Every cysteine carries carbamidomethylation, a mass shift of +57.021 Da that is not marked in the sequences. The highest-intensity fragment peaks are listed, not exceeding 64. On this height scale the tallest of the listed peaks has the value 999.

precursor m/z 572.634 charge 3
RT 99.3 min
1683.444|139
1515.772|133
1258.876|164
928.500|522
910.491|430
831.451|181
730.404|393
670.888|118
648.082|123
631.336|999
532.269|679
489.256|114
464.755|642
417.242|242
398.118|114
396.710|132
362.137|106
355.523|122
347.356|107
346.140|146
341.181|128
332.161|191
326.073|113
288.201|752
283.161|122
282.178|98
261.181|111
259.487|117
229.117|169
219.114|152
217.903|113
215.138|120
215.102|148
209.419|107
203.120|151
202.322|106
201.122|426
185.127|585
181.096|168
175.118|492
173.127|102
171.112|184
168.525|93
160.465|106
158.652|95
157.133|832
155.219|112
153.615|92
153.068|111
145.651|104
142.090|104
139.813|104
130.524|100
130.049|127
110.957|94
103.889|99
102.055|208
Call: AIM[Oxidation]VDLEPTVVDEIR
Estimated probability: 99%
PTMs: oxidation on M3; Chemical formula: C74H126N18O26S; Matched intensity: 64%; Protein's organism: Brugia malayi; Residues the ladder does not order: A1-I2, V4-E7
Fragment annotation: 102.055: imm. E; 157.133: a2; 173.127: TV-CO internal; 175.118: y1; 185.127: b2; 201.122: TV internal; 215.102: VD internal; 229.117: DL internal; 288.201: y2; 332.161: b3; 362.137: M[Oxidation]VD internal; 417.242: y3; 464.755: y8++; 532.269: y4; 631.336: y5; 730.404: y6; 831.451: y7; 910.491: y8-H2O; 928.500: y8

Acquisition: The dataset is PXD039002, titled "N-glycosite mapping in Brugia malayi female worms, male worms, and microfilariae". The biological source of the sample is Brugia malayi. Sample details: material: whole worms; time: adult female; treatment: PNGase F deglycosylation in 18O water; extract: total tryptic peptides (no enrichment). Proteolysis was carried out with trypsin. Acquisition: HCD on Q Exactive.